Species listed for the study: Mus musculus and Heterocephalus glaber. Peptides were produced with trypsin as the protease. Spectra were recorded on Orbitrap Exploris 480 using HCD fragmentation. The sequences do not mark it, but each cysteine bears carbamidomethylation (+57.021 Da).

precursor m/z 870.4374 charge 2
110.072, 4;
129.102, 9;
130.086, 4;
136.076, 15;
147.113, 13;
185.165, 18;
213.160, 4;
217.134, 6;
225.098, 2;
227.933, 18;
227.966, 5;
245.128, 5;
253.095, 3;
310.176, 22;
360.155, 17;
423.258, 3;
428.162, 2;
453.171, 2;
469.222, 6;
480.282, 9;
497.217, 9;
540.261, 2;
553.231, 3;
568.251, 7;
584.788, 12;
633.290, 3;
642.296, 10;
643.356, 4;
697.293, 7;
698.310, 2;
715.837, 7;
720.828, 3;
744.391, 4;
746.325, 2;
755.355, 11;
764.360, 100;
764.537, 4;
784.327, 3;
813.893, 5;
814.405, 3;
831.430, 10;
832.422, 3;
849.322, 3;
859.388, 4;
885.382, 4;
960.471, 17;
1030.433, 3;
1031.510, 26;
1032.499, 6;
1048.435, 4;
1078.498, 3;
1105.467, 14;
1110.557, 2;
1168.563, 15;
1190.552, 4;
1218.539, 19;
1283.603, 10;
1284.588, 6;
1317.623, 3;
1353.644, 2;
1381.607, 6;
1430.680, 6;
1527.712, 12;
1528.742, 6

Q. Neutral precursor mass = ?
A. 1738.860 Da, the result of (m/z minus 1.00728) times 2.

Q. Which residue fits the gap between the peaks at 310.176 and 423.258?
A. Observed difference: 113.082. Matching residue: leucine or isoleucine (L/I). Residue mass: 113.084.

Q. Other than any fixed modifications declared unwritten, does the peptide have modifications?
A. No modifications to list.

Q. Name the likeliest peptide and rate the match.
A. LVPFDHAESTYGLYK - high, 99%

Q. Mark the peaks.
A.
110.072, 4 Imm-H;
129.102, 9 y(1)-18;
130.086, 4 y(1)-17;
136.076, 15 Imm-Y;
147.113, 13 y(1);
185.165, 18 a(2);
213.160, 4 b(2);
217.134, 6 int(PF-28);
225.098, 2 int(DH-28);
227.933, 18 ?;
227.966, 5 ?;
245.128, 5 int(PF);
253.095, 3 int(DH);
310.176, 22 y(2);
360.155, 17 int(PFD);
423.258, 3 y(3);
428.162, 2 ?;
453.171, 2 int(DHAE);
469.222, 6 ?;
480.282, 9 y(4);
497.217, 9 int(PFDH);
540.261, 2 b(10)-18^2;
553.231, 3 ?;
568.251, 7 int(PFDHA);
584.788, 12 y(10)^2;
633.290, 3 y(11)-18^2;
642.296, 10 y(11)^2;
643.356, 4 y(5);
697.293, 7 int(PFDHAE);
698.310, 2 ?;
715.837, 7 b(13)^2;
720.828, 3 ?;
744.391, 4 y(6);
746.325, 2 ?;
755.355, 11 y(13)-18^2;
764.360, 100 y(13)^2;
764.537, 4 ?;
784.327, 3 ?;
813.893, 5 y(14)^2;
814.405, 3 y(7)-17;
831.430, 10 y(7);
832.422, 3 ?;
849.322, 3 ?;
859.388, 4 ?;
885.382, 4 ?;
960.471, 17 y(8);
1030.433, 3 ?;
1031.510, 26 y(9);
1032.499, 6 ?;
1048.435, 4 ?;
1078.498, 3 ?;
1105.467, 14 ?;
1110.557, 2 ?;
1168.563, 15 y(10);
1190.552, 4 ?;
1218.539, 19 ?;
1283.603, 10 y(11);
1284.588, 6 ?;
1317.623, 3 b(12);
1353.644, 2 ?;
1381.607, 6 ?;
1430.680, 6 b(13);
1527.712, 12 y(13);
1528.742, 6 ?

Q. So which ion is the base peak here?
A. m/z 764.360 = y(13)^2; the last 13 residues (PFDHAESTYGLYK), charge 2+.

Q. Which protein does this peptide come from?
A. 6-phosphogluconolactonase (Pgls, G5B7W0, Heterocephalus glaber), residues 82 to 96.

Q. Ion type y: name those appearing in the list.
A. y1, y2, y3, y4, y5, y6, y7, y8, y9, y10, y11, y13 and y14.

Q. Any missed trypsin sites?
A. No, none.